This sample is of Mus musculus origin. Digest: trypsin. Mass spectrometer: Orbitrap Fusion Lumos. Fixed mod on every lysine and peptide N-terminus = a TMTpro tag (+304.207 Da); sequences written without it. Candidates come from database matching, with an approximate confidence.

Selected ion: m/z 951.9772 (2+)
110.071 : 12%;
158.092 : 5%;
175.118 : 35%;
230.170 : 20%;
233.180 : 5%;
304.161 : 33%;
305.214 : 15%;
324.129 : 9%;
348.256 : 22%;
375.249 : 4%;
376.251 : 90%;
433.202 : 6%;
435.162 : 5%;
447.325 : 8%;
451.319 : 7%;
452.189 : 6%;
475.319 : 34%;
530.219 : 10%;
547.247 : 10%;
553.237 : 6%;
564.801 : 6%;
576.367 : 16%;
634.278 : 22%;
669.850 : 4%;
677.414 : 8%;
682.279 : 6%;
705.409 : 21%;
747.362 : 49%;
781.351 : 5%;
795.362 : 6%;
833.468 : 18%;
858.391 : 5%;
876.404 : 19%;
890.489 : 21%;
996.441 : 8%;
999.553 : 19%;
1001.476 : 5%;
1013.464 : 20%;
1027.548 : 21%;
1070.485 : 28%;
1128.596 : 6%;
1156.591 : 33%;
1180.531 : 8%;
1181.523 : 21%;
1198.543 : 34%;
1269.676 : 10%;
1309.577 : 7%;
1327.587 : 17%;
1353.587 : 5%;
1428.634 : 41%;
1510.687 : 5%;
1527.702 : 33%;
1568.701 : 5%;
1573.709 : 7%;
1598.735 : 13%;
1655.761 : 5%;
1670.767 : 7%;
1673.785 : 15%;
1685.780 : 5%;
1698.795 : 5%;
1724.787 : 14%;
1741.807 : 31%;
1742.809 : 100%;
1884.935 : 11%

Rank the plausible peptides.
AVTEQGHELSNEER (very strong, 99%)

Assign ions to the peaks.
175.12 [y1 +R] | 304.16 [y2 +E] | 433.20 [y3 +E] | 547.25 [y4 +N] | 634.28 [y5 +S] | 747.36 [y6 +L] | 876.40 [y7 +E] | 1013.46 [y8 +H] | 1070.49 [y9 +G] | 1198.54 [y10 +Q] | 1327.59 [y11 +E] | 1428.63 [y12 +T] | 1527.70 [y13 +V] | 376.25 [b1 +A] | 475.32 [b2 +V] | 576.37 [b3 +T] | 705.41 [b4 +E] | 833.47 [b5 +Q] | 890.49 [b6 +G] | 1027.55 [b7 +H] | 1156.59 [b8 +E] | 1269.68 [b9 +L] | 158.09 [y1-17] | 530.22 [y4-17] | 858.39 [y7-18] | 996.44 [y8-17] | 1180.53 [y10-18] | 1181.52 [y10-17] | 1309.58 [y11-18] | 1510.69 [y13-17] | 669.85 [b10-18^2] | 348.26 [a1] | 447.33 [a2] | 677.41 [a4] | 999.55 [a7] | 1128.60 [a8] | 324.13 [internal-GHE] | 452.19 [internal-EQGH] | 110.07 [imm. H] | 305.21 [intact tag]

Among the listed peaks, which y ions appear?
y1, y2, y3, y4, y5, y6, y7, y8, y9, y10, y11, y12 and y13.

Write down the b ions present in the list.
b1, b2, b3, b4, b5, b6, b7, b8 and b9.